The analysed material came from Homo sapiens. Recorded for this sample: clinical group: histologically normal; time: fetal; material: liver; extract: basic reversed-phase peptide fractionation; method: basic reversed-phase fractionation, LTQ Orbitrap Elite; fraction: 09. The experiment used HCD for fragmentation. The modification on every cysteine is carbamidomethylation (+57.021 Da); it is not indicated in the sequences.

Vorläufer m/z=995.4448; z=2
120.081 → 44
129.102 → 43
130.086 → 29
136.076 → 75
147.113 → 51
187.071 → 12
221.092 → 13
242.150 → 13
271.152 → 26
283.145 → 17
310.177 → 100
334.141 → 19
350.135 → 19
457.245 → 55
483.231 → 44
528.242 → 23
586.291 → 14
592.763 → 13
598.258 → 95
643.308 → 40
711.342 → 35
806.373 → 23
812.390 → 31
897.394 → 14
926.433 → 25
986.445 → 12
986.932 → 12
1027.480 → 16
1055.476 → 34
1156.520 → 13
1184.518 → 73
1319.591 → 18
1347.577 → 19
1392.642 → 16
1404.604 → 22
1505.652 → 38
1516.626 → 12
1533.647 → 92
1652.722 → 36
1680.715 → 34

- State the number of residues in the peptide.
  It has 16 residues.

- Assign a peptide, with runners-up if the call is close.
  RNPDDITNEEYGEFYK
Certainty: 99%
Close rivals: -

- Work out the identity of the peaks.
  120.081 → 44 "F immonium"
129.102 → 43 "y1-H2O"
130.086 → 29 "y1-NH3"
136.076 → 75 "Y immonium"
147.113 → 51 "y1"
187.071 → 12 "int. GE"
221.092 → 13 "int. YG"
242.150 → 13 "?"
271.152 → 26 "b2"
283.145 → 17 "?"
310.177 → 100 "y2"
334.141 → 19 "int. GEF"
350.135 → 19 "int. EYG"
457.245 → 55 "y3"
483.231 → 44 "b4"
528.242 → 23 "b9++"
586.291 → 14 "y4"
592.763 → 13 "b10++"
598.258 → 95 "b5"
643.308 → 40 "y5"
711.342 → 35 "b6"
806.373 → 23 "y6"
812.390 → 31 "b7"
897.394 → 14 "?"
926.433 → 25 "b8"
986.445 → 12 "precursor-H2O++"
986.932 → 12 "precursor-NH3++"
1027.480 → 16 "a9"
1055.476 → 34 "b9"
1156.520 → 13 "a10"
1184.518 → 73 "b10"
1319.591 → 18 "a11"
1347.577 → 19 "b11"
1392.642 → 16 "y11"
1404.604 → 22 "b12"
1505.652 → 38 "a13"
1516.626 → 12 "b13-NH3"
1533.647 → 92 "b13"
1652.722 → 36 "a14"
1680.715 → 34 "b14"

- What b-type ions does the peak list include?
  b2, b4, b5, b6, b7, b8, b9, b10, b11, b12, b13 and b14.

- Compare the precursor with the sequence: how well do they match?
  The deviation from the calculated m/z of 995.4449 is -0.1 ppm.

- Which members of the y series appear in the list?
  y1, y2, y3, y4, y5, y6 and y11.

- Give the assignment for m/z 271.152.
  At m/z 271.152: b2, corresponding to the first 2 residues (RN), charge 1+.